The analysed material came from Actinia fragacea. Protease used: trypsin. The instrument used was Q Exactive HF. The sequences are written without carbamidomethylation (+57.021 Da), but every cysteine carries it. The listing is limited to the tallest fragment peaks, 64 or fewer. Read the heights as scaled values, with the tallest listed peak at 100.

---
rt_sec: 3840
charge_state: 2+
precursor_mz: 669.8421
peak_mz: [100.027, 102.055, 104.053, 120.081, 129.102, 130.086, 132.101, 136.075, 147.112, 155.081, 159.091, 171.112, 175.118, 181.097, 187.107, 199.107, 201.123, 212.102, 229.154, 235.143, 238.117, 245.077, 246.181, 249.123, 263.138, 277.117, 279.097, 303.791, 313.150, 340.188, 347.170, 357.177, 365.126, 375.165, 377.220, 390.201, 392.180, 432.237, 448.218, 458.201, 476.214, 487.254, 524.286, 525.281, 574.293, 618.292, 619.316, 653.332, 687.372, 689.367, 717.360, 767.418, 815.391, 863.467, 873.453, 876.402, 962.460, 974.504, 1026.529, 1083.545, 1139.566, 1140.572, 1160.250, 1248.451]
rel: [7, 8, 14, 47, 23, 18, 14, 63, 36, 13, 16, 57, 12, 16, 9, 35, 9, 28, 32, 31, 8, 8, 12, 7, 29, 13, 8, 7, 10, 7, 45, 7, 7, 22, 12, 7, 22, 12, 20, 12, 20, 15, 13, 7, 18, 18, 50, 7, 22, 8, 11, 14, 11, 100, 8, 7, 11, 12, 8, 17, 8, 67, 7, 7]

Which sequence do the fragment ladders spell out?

The precursor has m/z 669.8421 and charge 2+, which gives a neutral mass of 1337.670 Da.

The y-ion series, read from the C-terminus, with a start of 19.018 (water plus a proton):
y1 147.112: +128.094 = K
y2 246.181: +99.069 = V
y3 377.220: +131.039 = M
y4 524.286: +147.066 = F
y5 653.332: +129.046 = E
y7 863.467: +210.135 = possibly L/I + P (order not shown)
y8 1026.529: +163.062 = Y
y9 1083.545: +57.016 = G
y10 1140.572: +57.027 = G
Going from the last y ion to the whole peptide (MH+): 198.10 = possibly P + T (order not shown)

b series (read from the N-terminus; start 1.007, a proton):
b2 199.107: +198.100 = possibly P + T (order not shown)
b? 313.150: +114.043 = possibly N, or G + G
b? 476.214: +163.064 = Y
b? 815.391: +339.177 = an unresolved gap
b? 962.460: +147.069 = F
Spacing between the final b ion and MH+ minus water: 358.21 = an unresolved gap

Result: [198.100 Da]GGY[210.135 Da]EFMVK, incomplete where a mass is shown.

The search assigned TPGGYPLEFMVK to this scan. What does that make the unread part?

TP accounts for the 198.100 gap (calc. 198.100).
PL accounts for the 210.135 gap (calc. 210.137).
Calculated mass 1337.669 Da; observed 1337.670 Da.

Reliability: 0.99
Identified fragments:
147.112 → y1 +K
246.181 → y2 +V
377.220 → y3 +M
524.286 → y4 +F
653.332 → y5 +E
863.467 → y7 +PL
432.237 → y7(2+)
1026.529 → y8 +Y
1083.545 → y9 +G
1140.572 → y10 +G
619.316 → y11(2+) +P
199.107 → b2 +TP
313.150 → b4 +GG
476.214 → b5 +Y
815.391 → b8 +PLE
962.460 → b9 +F
129.102 → y1-H2O
130.086 → y1-NH3
229.154 → y2-NH3
181.097 → b2-H2O
238.117 → b3-H2O
458.201 → b5-H2O
171.112 → a2
448.218 → a5
155.081 → int PG
212.102 → int PGG
249.123 → int EF-CO
277.117 → int EF
340.188 → int PLE
375.165 → int PGGY
390.201 → int LEF
487.254 → int PLEF
618.292 → int PLEFM
717.360 → int PLEFMV
102.055 → imm. E
104.053 → imm. M
120.081 → imm. F
136.075 → imm. Y